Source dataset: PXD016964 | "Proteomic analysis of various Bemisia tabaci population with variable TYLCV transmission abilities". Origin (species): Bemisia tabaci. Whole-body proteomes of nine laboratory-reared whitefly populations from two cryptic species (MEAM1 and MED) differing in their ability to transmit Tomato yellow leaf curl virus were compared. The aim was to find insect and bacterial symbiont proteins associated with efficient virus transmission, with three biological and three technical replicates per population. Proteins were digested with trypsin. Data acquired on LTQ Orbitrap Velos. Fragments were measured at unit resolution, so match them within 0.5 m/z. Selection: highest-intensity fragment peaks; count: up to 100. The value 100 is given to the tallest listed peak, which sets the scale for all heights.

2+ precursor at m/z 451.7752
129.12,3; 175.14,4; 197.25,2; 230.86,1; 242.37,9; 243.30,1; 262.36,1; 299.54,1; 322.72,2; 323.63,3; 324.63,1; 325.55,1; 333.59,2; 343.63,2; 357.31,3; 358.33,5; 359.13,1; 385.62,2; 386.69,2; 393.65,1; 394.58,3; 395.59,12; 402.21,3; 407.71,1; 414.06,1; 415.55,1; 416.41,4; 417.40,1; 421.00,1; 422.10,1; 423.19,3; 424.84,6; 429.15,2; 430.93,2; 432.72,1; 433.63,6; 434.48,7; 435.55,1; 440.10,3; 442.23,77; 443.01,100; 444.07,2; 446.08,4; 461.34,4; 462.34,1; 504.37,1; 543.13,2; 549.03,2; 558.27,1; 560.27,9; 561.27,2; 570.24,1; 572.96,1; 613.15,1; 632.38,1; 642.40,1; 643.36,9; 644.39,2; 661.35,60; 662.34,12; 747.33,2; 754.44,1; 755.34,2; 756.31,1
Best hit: IKTVQASR [0.99]
Formula: C38H71N13O12; Theoretical neutral mass: 901.5345 Da; Precursor mass error: +1.5 ppm; Intensity explained: 73%; Cleavages seen: 5 of 7; Observed mass: 901.536 Da; Order not fixed by the main ion series: Q5-S7
Explained peaks: 175.14 -> y1 | 461.34 -> y4 | 560.27 -> y5 | 661.35 -> y6 | 395.59 -> y7++ | 242.37 -> b2 | 442.23 -> b4 | 643.36 -> y6-H2O | 443.01 -> parent-H2O++ | 462.34 -> y4 M+1 | 561.27 -> y5 M+1 | 662.34 -> y6 M+1